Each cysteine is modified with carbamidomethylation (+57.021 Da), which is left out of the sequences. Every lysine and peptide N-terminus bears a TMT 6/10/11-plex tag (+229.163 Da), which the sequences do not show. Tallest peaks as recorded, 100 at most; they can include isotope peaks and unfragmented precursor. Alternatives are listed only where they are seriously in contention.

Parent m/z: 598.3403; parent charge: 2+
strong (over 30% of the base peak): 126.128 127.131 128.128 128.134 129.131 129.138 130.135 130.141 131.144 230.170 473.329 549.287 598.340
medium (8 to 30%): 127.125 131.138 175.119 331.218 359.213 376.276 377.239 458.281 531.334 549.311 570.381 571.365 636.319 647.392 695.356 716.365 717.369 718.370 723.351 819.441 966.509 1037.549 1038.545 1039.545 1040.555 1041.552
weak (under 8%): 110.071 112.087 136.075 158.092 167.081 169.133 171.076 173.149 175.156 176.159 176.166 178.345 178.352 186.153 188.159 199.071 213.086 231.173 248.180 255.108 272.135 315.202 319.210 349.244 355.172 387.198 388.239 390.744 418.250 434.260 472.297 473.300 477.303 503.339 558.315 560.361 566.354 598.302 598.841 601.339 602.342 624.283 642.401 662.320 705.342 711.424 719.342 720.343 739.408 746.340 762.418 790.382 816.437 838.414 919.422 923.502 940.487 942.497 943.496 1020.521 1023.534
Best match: FGDSSPK
Confidence: 99%
Mods: only the fixed ones; Formula: C48[13C]8H88N10[15N]2O16; Precursor error: +0.8 ppm; Intensity explained: 65%; Bonds covered: 6 of 6; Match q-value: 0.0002; Protein's organism: Homo sapiens; Neutral mass: 1194.666 Da; Order not shown by the fragments: none
Ion assignments: 126.128: tag reporter, 127.125: tag reporter, 127.131: tag reporter, 128.128: tag reporter, 128.134: tag reporter, 129.131: tag reporter, 129.138: tag reporter, 130.135: tag reporter, 130.141: tag reporter, 131.138: tag reporter, 131.144: tag reporter, 230.170: cleaved tag, 231.173: cleaved tag 13C, 349.244: a1, 376.276: y1, 377.239: b1, 434.260: b2, 473.329: y2, 549.287: b3, 560.361: y3, 598.340: precursor++, 598.841: precursor++ 13C, 636.319: b4, 647.392: y4, 695.356: a5, 705.342: b5-H2O, 723.351: b5, 762.418: y5, 819.441: y6

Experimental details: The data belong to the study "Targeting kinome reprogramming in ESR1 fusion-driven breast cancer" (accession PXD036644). Species in the dataset: Homo sapiens and Mus musculus. Experimental condition: material: patient-derived xenograft tumor; clinical group: ER-positive breast cancer; fraction: 04. For digestion, trypsin was used. Instrument and fragmentation method: LTQ Orbitrap, HCD.